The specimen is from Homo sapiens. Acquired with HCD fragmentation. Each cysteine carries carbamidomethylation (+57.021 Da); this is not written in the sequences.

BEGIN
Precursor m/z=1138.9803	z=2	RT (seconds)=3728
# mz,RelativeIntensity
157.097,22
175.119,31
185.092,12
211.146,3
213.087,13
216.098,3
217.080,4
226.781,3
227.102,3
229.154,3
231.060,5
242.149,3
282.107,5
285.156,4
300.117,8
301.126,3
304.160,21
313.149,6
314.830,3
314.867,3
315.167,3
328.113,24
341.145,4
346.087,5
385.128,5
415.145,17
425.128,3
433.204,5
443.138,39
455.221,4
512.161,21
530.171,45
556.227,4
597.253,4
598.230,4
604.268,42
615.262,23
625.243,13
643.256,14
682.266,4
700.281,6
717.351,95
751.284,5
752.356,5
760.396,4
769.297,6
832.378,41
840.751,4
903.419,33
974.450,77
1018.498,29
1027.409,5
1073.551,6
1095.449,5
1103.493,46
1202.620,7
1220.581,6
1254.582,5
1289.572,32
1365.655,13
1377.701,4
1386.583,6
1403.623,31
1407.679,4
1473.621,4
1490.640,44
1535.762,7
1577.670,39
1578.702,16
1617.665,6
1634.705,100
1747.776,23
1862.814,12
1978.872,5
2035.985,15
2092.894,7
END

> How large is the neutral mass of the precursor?
From (m/z − 1.00728) × 2 we get 2275.946 Da.

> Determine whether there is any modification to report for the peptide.
No, none.

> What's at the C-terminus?
The residue is arginine (R).

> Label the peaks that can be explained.
y1 175.119; y2 304.160; y3 433.204; y5 604.268; y6 717.351; y7 832.378; y8 903.419; y9 974.450; y10 1103.493; y11 1289.572; y12 1403.623; y13 1490.640; y14 1577.670; y15 1634.705; y16 1747.776; y17 1862.814; y20²⁺ 1095.449; b2 185.092; b3 300.117; b4 415.145; b5 530.171; b6 643.256; b7 700.281; y12-NH3 1386.583; y13-NH3 1473.621; y15-NH3 1617.665; b3-H2O 282.107; b5-H2O 512.161; b6-H2O 625.243; b7-H2O 682.266; b8-H2O 769.297; a2 157.097; a6 615.262; internal-PD 213.087; internal-DD 231.060; internal-LGN 285.156; internal-NW 301.126; internal-PDD 328.113; internal-DDD 346.087; internal-PDDD 443.138; internal-PDDDL 556.227

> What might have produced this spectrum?
SPDDDLGSSNWEAADLGNEER
Certainty: 99%
Alternatives: none found

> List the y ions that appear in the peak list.
y1, y2, y3, y5, y6, y7, y8, y9, y10, y11, y12, y13, y14, y15, y16, y17 and y20.

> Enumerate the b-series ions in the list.
b2, b3, b4, b5, b6 and b7.

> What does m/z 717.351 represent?
m/z 717.351: y6, the last 6 residues (LGNEER), charge 1+.

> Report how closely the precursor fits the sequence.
-0.2 ppm, based on a calculated m/z of 1138.9805.